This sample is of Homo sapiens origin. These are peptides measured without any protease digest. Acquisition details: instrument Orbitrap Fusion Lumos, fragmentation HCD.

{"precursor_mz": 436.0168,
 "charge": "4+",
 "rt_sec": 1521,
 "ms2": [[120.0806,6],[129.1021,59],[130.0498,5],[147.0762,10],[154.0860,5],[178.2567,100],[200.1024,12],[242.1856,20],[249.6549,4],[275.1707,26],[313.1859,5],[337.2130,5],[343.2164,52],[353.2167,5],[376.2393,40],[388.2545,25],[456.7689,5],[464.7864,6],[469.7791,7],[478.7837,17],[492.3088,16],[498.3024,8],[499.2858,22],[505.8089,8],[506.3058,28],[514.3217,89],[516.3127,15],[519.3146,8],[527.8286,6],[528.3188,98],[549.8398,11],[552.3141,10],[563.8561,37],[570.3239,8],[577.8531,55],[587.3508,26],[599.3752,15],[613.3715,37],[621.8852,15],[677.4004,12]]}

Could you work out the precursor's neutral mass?
1740.038 Da; that is (m/z − 1.00728) times 4.

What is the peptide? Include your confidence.
ALREKRTTVVAQLKQ
Assignment confidence: very high, 99%

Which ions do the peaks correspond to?
y1-NH3 at 130.0498, y1 at 147.0762, y2 at 275.1707, internal-AQL at 313.1859, y3 at 388.2545, b8-H2O(2+) at 469.7791, b8(2+) at 478.7837, y4-H2O at 498.3024, y4-NH3 at 499.2858, y4 at 516.3127, b9-H2O(2+) at 519.3146, b9(2+) at 528.3188, y5-NH3 at 570.3239, b10(2+) at 577.8531, y5 at 587.3508, b11(2+) at 613.3715, b12(2+) at 677.4004

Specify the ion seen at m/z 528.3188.
m/z 528.3188 is due to b9(2+), that is, the first 9 residues (ALREKRTTV), charge 2+.

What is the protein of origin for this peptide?
Eukaryotic translation initiation factor 3 subunit E (EIF3E, P60228), residues 69 to 83.